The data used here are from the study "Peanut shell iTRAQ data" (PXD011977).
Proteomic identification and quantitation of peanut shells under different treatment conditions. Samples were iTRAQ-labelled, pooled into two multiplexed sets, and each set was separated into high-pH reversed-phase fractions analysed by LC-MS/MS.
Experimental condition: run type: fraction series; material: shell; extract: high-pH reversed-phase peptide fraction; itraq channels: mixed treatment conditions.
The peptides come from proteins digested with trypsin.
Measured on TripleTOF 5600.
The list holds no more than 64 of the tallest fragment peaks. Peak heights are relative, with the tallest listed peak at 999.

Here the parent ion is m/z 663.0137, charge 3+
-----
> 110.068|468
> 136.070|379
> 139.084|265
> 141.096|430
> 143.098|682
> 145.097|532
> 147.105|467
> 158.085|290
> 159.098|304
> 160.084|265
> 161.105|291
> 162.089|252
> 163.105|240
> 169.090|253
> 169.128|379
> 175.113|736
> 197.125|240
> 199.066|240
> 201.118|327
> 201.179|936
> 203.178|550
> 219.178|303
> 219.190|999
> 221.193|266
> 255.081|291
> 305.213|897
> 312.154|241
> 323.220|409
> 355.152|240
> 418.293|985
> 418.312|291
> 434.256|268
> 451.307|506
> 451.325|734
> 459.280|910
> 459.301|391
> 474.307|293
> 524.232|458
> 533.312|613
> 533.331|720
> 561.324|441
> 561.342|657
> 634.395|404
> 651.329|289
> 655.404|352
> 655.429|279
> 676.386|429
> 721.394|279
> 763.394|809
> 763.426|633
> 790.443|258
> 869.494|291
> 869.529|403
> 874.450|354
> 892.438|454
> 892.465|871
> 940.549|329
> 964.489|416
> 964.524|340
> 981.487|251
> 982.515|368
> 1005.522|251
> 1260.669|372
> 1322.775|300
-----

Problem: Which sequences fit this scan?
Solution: [iTRAQ8plex]-LN[Deamidated]TSSSSLESDSSLVR, 99%

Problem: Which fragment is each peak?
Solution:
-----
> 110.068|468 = unknown
> 136.070|379 = unknown
> 139.084|265 = unknown
> 141.096|430 = unknown
> 143.098|682 = unknown
> 145.097|532 = unknown
> 147.105|467 = unknown
> 158.085|290 = unknown
> 159.098|304 = unknown
> 160.084|265 = unknown
> 161.105|291 = unknown
> 162.089|252 = unknown
> 163.105|240 = unknown
> 169.090|253 = unknown
> 169.128|379 = unknown
> 175.113|736 = unknown
> 197.125|240 = unknown
> 199.066|240 = unknown
> 201.118|327 = unknown
> 201.179|936 = unknown
> 203.178|550 = unknown
> 219.178|303 = unknown
> 219.190|999 = unknown
> 221.193|266 = unknown
> 255.081|291 = unknown
> 305.213|897 = whole tag
> 312.154|241 = unknown
> 323.220|409 = unknown
> 355.152|240 = unknown
> 418.293|985 = b1
> 418.312|291 = unknown
> 434.256|268 = unknown
> 451.307|506 = unknown
> 451.325|734 = unknown
> 459.280|910 = unknown
> 459.301|391 = unknown
> 474.307|293 = y4
> 524.232|458 = unknown
> 533.312|613 = unknown
> 533.331|720 = b2
> 561.324|441 = unknown
> 561.342|657 = y5
> 634.395|404 = unknown
> 651.329|289 = unknown
> 655.404|352 = unknown
> 655.429|279 = unknown
> 676.386|429 = unknown
> 721.394|279 = b4
> 763.394|809 = y7
> 763.426|633 = unknown
> 790.443|258 = unknown
> 869.494|291 = unknown
> 869.529|403 = unknown
> 874.450|354 = unknown
> 892.438|454 = y8
> 892.465|871 = unknown
> 940.549|329 = unknown
> 964.489|416 = b7-H2O
> 964.524|340 = unknown
> 981.487|251 = unknown
> 982.515|368 = b7
> 1005.522|251 = y9
> 1260.669|372 = unknown
> 1322.775|300 = unknown
-----

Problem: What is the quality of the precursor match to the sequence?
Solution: The calculated m/z equals 663.0093; accordingly, the error equals +6.7 ppm.